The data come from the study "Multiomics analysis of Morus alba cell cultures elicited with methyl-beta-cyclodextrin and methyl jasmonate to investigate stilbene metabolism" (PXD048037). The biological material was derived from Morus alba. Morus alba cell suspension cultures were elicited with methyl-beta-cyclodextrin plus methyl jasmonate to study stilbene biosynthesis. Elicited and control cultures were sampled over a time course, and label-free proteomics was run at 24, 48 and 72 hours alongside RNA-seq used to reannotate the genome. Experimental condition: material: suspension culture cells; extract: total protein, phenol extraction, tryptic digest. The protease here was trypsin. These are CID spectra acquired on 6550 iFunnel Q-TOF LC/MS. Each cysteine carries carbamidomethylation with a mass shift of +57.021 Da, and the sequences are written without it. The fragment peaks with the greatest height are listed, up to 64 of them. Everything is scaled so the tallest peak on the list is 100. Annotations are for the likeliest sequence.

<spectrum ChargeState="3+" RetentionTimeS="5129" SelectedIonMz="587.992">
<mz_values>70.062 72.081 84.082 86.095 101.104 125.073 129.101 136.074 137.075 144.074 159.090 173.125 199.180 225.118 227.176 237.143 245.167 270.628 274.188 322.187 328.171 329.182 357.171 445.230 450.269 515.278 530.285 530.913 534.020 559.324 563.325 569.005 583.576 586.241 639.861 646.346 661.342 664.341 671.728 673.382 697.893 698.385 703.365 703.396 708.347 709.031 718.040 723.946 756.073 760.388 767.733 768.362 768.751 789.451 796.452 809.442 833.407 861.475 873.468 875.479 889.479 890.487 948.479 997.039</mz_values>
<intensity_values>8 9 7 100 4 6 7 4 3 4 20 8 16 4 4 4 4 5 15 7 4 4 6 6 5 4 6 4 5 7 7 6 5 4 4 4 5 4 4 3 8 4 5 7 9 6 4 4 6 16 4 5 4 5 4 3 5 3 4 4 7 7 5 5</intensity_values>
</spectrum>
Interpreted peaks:
ion	m/z
immonium V	72.08
immonium L/I	86.10
immonium Y	136.07
immonium W	159.09
a2	199.18
b2	227.18
y2	274.19
y10^2+	530.29
y5	559.32
y6	646.35
y7	703.37
b6	703.40
y8	760.39
y9	873.47
b7	889.48
b7 isotope	890.49
Likeliest peptide: IIAEYIWIGGSGLDVR (high, 95%) or IIAEYIWIGGSGIDVR (very low, 5%)
Monoisotopic mass: 1760.9461 Da | Precursor neutral mass: 1760.954 Da | Order not shown by the fragments: A3-I6, G12-D14, V15-R16